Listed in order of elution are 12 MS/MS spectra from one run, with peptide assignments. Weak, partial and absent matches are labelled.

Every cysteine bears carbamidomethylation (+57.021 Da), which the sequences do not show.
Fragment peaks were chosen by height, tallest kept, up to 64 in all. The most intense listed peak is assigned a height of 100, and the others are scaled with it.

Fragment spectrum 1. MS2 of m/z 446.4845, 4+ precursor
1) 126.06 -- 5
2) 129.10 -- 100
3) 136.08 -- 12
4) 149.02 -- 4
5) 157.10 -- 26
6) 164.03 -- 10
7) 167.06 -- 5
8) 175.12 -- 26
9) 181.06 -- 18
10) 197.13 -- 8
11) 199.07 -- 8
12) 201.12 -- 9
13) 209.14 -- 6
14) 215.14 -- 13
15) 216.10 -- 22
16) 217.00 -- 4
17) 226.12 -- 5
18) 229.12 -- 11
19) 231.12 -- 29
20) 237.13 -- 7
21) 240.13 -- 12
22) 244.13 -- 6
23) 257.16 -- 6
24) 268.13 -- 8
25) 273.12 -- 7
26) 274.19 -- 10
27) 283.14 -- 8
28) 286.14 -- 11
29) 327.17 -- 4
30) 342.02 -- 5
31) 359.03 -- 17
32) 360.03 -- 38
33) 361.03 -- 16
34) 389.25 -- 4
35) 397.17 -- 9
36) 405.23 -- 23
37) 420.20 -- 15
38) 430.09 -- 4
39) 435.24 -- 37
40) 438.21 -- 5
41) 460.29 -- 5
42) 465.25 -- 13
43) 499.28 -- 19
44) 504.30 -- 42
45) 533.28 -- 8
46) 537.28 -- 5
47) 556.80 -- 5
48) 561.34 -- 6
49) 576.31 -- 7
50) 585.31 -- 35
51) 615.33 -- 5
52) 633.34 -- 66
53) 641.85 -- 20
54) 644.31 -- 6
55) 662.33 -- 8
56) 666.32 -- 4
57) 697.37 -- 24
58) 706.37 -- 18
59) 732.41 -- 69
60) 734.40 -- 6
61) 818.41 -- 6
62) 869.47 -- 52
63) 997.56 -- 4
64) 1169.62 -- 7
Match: SQGVEIGDKHVEVMVR
Chance of being right: 99%
Annotation: 129.10 internal-GV-CO | 157.10 internal-GV | 175.12 y1 | 199.07 b2-NH3 | 201.12 internal-VE-CO | 209.14 internal-HV-CO | 216.10 b2 | 229.12 internal-VE | 237.13 internal-HV | 244.13 internal-DK | 257.16 y2-NH3 | 268.13 internal-GVE-H2O | 273.12 b3 | 274.19 y2 | 286.14 internal-GVE | 405.23 y3 | 435.24 y7++ | 438.21 internal-GDKH | 465.25 internal-HVEV | 499.28 y8++ | 504.30 y4 | 556.80 y9++ | 576.31 y10-H2O++ | 585.31 y10++ | 615.33 y5-H2O | 633.34 y5 | 641.85 y11++ | 697.37 y12-H2O++ | 706.37 y12++ | 732.41 y6 | 869.47 y7 | 997.56 y8 | 1169.62 y10

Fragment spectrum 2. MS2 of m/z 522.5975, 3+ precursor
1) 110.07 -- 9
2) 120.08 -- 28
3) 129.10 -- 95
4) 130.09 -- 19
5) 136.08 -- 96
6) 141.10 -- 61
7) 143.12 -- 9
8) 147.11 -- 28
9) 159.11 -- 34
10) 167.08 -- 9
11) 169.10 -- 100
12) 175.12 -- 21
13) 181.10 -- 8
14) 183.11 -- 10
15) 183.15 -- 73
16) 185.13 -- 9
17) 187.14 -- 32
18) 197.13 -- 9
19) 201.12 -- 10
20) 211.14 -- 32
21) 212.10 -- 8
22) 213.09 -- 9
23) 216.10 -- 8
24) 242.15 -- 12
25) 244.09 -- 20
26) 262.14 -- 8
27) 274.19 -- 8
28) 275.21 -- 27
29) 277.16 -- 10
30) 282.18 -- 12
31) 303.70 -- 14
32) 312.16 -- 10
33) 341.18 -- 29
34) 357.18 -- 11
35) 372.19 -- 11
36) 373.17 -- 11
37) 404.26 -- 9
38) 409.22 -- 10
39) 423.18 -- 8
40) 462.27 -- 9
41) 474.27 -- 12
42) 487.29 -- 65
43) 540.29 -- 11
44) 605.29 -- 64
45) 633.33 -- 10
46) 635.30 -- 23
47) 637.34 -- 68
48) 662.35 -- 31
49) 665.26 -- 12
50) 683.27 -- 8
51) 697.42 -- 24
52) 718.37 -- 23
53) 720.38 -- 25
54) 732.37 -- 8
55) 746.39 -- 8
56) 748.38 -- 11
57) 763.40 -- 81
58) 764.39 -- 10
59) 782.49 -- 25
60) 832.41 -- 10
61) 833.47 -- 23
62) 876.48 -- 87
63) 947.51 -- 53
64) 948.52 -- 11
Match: IQDLTYNLSQQDK
Chance of being right: 99%
Annotation: 129.10 y1-H2O | 130.09 y1-NH3 | 136.08 immonium Y | 147.11 y1 | 242.15 b2 | 262.14 y2 | 357.18 b3 | 372.19 y3-H2O | 373.17 y3-NH3 | 605.29 y5 | 718.37 y6 | 832.41 y7

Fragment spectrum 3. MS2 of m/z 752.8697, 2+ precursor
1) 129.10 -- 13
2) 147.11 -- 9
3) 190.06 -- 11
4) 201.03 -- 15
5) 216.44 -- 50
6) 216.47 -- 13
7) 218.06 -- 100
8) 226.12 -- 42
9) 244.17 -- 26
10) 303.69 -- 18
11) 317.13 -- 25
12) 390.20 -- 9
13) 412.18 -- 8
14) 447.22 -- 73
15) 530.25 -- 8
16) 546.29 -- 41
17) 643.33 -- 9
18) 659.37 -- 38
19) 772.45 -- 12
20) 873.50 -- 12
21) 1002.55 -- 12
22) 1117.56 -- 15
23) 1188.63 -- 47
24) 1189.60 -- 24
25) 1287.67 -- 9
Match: GCVADETLLVGNEK
Chance of being right: 99%
Annotation: 129.10 y1-H2O | 147.11 y1 | 190.06 a2 | 218.06 b2 | 317.13 b3 | 390.20 y3 | 447.22 y4 | 546.29 y5 | 659.37 y6 | 772.45 y7 | 873.50 y8 | 1002.55 y9 | 1117.56 y10 | 1188.63 y11 | 1287.67 y12

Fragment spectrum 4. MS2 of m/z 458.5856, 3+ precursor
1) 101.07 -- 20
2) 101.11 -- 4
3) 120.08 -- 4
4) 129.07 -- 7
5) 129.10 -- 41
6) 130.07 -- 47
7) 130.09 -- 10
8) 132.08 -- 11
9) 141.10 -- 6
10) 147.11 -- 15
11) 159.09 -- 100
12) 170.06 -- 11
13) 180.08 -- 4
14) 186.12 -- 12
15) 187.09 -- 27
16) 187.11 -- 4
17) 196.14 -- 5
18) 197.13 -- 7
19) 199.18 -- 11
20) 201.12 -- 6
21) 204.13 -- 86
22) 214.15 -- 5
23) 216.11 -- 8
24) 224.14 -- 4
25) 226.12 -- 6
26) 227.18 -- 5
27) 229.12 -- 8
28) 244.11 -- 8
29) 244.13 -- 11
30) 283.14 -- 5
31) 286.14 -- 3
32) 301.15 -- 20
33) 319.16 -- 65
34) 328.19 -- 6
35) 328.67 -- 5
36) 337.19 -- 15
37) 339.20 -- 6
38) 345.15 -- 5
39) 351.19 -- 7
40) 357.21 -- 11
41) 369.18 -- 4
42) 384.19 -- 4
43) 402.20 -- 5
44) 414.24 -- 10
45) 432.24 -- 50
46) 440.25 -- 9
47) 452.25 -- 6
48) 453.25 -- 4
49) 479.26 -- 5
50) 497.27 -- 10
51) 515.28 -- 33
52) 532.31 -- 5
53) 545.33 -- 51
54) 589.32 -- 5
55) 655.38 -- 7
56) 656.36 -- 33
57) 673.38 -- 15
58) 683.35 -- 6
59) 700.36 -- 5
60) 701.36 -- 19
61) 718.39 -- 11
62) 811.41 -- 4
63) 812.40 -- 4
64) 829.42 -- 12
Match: KDLTGWQIIDGK
Chance of being right: 99%
Annotation: 101.07 immonium Q | 101.11 a1 | 129.10 y1-H2O | 130.09 y1-NH3 | 147.11 y1 | 159.09 immonium W | 186.12 y2-H2O | 187.11 y2-NH3 | 199.18 internal-II-CO | 201.12 internal-DL-CO | 204.13 y2 | 216.11 internal-GW-CO | 226.12 b2-H2O | 227.18 internal-II | 229.12 internal-DL | 244.11 internal-GW | 244.13 b2 | 286.14 internal-IDG | 301.15 y3-H2O | 319.16 y3 | 328.19 y6-H2O++ | 339.20 b3-H2O | 351.19 b6++ | 357.21 b3 | 414.24 y4-H2O | 432.24 y4 | 440.25 b4-H2O | 497.27 b5-H2O | 515.28 b5 | 545.33 y5 | 655.38 y6-H2O | 656.36 y6-NH3 | 683.35 b6-H2O | 701.36 b6 | 811.41 b7-H2O | 812.40 b7-NH3 | 829.42 b7

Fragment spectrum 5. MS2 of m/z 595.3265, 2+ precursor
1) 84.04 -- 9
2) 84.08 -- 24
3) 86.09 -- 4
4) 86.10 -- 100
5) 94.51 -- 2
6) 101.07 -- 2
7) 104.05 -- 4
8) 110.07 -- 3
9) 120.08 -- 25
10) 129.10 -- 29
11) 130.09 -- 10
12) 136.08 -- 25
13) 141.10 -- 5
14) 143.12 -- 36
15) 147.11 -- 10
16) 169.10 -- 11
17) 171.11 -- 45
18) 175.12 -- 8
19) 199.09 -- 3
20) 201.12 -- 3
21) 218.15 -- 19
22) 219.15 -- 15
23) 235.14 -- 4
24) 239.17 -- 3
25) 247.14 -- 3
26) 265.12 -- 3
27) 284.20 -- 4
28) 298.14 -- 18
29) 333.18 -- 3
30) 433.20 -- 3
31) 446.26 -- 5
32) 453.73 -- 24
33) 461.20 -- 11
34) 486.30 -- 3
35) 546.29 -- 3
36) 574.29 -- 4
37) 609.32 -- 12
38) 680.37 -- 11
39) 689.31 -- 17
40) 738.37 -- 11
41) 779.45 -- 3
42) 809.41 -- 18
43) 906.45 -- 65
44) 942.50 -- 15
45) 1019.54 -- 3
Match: AVIPAEYLDAK
Chance of being right: 99%
Annotation: 84.04 immonium E-H2O | 84.08 immonium K-NH3 | 86.10 immonium L/I | 129.10 y1-H2O | 130.09 y1-NH3 | 136.08 immonium Y | 141.10 internal-PA-CO | 143.12 a2 | 147.11 y1 | 169.10 internal-PA | 171.11 b2 | 201.12 y2-NH3 | 218.15 y2 | 284.20 b3 | 298.14 internal-PAE | 333.18 y3 | 446.26 y4 | 453.73 y8++ | 461.20 internal-PAEY | 574.29 internal-PAEYL | 609.32 y5 | 738.37 y6 | 809.41 y7 | 906.45 y8 | 1019.54 y9

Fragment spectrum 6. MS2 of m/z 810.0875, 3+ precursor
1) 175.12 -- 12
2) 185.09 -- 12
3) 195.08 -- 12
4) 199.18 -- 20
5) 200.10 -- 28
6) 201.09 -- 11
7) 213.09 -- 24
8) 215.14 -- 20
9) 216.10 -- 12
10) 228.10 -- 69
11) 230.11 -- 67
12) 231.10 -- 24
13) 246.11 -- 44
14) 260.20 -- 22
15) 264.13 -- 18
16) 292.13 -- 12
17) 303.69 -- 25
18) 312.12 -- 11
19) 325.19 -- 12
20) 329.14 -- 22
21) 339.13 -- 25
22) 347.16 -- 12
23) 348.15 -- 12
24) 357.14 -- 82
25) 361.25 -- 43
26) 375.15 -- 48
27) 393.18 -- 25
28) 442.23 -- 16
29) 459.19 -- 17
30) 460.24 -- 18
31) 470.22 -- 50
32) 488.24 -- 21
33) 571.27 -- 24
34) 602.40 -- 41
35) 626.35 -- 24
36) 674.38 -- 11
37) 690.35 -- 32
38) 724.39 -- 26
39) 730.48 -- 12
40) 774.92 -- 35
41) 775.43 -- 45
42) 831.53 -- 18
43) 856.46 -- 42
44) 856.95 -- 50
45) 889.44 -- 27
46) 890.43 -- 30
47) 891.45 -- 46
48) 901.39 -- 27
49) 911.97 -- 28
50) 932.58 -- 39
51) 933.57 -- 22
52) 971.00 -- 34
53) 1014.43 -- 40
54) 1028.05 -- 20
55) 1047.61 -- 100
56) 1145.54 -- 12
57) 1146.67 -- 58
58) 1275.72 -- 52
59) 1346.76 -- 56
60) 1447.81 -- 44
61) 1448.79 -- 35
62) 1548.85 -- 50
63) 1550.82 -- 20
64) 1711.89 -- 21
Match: SGTELTQYTTAEVDTTKGAITIK
Chance of being right: 99%
Annotation: 201.09 internal-AE | 213.09 internal-TE-H2O | 215.14 internal-LT | 228.10 b3-H2O | 230.11 internal-TQ | 231.10 internal-TE | 246.11 b3 | 260.20 y2 | 264.13 internal-QY-CO | 292.13 internal-QY | 347.16 a4 | 357.14 b4-H2O | 361.25 y3 | 375.15 b4 | 393.18 internal-TQY | 460.24 a5 | 470.22 b5-H2O | 488.24 b5 | 571.27 b6-H2O | 602.40 y6 | 724.39 y14++ | 730.48 y7 | 774.92 y15++ | 831.53 y8 | 856.46 y16++ | 911.97 y17-NH3++ | 932.58 y9 | 971.00 y18++ | 1047.61 y10 | 1146.67 y11 | 1275.72 y12 | 1346.76 y13 | 1447.81 y14 | 1548.85 y15 | 1711.89 y16

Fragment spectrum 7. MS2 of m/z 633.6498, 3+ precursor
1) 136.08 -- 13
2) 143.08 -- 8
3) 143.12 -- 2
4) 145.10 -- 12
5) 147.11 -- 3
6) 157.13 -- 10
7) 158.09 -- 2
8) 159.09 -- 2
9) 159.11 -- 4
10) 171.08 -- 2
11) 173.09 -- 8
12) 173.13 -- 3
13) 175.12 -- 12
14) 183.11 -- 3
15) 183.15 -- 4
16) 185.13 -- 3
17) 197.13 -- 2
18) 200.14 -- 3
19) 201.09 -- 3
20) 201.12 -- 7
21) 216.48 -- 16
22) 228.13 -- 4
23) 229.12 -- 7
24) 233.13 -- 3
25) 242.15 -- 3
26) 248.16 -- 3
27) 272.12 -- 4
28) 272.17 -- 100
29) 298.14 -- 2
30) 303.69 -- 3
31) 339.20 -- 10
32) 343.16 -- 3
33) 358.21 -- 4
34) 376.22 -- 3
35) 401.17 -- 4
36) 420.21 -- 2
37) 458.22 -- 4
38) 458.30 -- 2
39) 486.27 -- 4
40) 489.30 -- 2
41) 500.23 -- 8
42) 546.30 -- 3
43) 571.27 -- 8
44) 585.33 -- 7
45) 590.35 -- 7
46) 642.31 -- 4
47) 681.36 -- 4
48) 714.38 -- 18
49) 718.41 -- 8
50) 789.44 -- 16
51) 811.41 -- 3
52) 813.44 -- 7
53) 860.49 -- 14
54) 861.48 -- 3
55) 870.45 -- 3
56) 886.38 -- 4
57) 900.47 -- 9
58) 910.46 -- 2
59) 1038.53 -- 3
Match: AAEEVAAEDISVEVVDPR
Chance of being right: 99%
Annotation: 143.08 b2 | 158.09 y1-NH3 | 173.09 internal-AE-CO | 173.13 internal-IS-CO | 175.12 y1 | 183.11 internal-IS-H2O | 201.09 internal-AE | 201.12 internal-IS | 229.12 internal-EV | 242.15 internal-VAA | 272.12 b3 | 272.17 y2 | 401.17 b4 | 486.27 y4 | 500.23 b5 | 571.27 b6 | 585.33 y5 | 642.31 b7 | 714.38 y6 | 813.44 y7 | 886.38 b9 | 900.47 y8

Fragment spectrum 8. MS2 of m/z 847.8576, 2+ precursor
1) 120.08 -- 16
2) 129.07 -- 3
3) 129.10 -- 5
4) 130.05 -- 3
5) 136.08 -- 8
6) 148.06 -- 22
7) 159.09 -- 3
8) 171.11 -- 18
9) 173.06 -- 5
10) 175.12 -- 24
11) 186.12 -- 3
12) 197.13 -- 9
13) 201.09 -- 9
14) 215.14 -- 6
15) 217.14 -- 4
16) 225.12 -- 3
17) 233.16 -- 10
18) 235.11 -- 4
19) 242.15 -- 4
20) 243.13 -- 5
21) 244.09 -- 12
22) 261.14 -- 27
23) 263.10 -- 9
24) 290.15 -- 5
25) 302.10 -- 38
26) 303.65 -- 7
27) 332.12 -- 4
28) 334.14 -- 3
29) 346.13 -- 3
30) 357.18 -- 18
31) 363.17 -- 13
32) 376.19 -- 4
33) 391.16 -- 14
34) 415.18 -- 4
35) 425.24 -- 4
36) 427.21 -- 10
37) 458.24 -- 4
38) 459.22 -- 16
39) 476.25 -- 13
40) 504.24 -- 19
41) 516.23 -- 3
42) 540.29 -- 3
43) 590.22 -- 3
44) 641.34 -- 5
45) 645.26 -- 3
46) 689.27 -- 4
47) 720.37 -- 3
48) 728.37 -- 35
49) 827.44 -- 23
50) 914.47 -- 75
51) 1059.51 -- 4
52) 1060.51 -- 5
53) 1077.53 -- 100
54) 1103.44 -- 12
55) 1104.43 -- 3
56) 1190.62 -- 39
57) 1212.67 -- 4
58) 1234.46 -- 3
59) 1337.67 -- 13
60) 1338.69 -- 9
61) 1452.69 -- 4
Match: DGEITEDSQQMAELE
Chance of being right: 99%
Annotation: 130.05 y1-H2O | 148.06 y1 | 173.06 b2 | 243.13 y2-H2O | 261.14 y2 | 302.10 b3 | 415.18 b4 | 516.23 b5 | 645.26 b6 | 1103.44 b10
Looks chimeric with: IGADFLYSVSTLHDR [z=2] - 171.11 b2 | 175.12 y1 | 242.15 b3 | 290.15 y2 | 357.18 b4 | 427.21 y3 | 540.29 y4 | 641.34 y5 | 728.37 y6 | 827.44 y7 | 914.47 y8 | 1077.53 y9 | 1190.62 y10

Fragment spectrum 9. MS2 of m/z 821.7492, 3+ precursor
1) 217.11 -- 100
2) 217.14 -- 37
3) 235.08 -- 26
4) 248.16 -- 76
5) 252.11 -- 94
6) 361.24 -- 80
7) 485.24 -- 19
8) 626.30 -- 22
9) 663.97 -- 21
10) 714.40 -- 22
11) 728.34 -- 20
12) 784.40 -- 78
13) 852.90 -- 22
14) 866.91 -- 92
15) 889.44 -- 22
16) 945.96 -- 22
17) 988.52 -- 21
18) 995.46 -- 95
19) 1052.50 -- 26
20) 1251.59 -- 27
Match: NVRDWIHTNDHSTGVWAILTK
Chance of being right: 90%
Annotation: 248.16 y2 | 361.24 y3 | 485.24 b4 | 626.30 b10++ | 714.40 y6-NH3 | 784.40 b6 | 866.91 b15++ | 995.46 b17++ | 1251.59 b10

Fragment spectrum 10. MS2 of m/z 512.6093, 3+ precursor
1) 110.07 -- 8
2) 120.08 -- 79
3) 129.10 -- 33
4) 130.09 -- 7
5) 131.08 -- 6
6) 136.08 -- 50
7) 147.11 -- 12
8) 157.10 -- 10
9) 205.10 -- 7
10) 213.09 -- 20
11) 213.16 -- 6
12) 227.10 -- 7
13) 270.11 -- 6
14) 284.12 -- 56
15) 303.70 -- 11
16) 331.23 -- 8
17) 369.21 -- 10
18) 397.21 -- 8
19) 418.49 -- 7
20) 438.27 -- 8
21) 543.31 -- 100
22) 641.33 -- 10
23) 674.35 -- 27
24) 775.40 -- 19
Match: QTLLFSATMPDAIK
Chance of being right: 90%
Annotation: 120.08 immonium F | 129.10 y1-H2O | 130.09 y1-NH3 | 147.11 y1 | 213.09 b2-NH3 | 284.12 internal-PDA | 331.23 y3 | 397.21 internal-PDAI | 438.27 b4-H2O | 543.31 y5 | 674.35 y6 | 775.40 y7

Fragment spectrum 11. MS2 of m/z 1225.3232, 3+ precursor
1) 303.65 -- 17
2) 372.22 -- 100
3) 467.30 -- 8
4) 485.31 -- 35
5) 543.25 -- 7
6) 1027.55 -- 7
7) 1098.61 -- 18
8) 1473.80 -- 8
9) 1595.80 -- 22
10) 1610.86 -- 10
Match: IKKDPSTAADVFSLPHDQLGQLVDSGVIQEIPQK
Chance of being right: 60%
Annotation: 372.22 y3 | 467.30 b4-H2O | 485.31 b4 | 1027.55 b10 | 1098.61 y10 | 1473.80 b14 | 1610.86 y15

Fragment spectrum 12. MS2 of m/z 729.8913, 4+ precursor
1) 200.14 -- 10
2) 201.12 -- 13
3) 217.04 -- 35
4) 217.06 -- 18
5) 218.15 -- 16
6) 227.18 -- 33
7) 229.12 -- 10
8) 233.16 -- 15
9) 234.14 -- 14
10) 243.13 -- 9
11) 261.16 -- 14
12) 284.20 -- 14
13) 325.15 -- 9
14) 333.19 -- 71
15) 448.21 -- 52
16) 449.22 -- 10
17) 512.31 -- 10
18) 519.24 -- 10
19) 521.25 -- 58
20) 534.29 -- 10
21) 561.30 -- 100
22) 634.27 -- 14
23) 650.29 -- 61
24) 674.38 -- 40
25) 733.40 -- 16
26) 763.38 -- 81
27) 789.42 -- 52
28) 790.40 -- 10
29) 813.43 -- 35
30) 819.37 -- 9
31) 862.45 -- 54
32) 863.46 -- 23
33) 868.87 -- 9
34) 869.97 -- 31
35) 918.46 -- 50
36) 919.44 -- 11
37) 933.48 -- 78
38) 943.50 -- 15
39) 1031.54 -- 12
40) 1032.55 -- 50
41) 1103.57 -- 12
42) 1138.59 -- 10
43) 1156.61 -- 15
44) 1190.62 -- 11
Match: ILKDVDTNIENRDVIFIEDIIDTGR
Chance of being right: 90%
Annotation: 227.18 b2 | 333.19 y3 | 448.21 y4 | 561.30 y5 | 674.38 y6 | 789.42 y7 | 813.43 b14++ | 869.97 b15++ | 918.46 y8 | 943.50 b16++ | 1031.54 y9
Looks chimeric with: IIGIDLGTTNSAVAVLEGTESK [z=3] - 234.14 y2 | 284.20 b3 | 521.25 y5 | 650.29 y6 | 763.38 y7 | 862.45 y8 | 933.48 y9 | 1032.55 y10 | 1190.62 y12

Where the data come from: Taxon: Streptococcus mutans serotype C. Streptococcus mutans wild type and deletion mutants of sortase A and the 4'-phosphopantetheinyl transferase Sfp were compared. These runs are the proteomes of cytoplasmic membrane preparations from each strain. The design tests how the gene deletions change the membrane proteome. Proteins were subjected to digestion with trypsin. Instrument of acquisition: Q Exactive HF.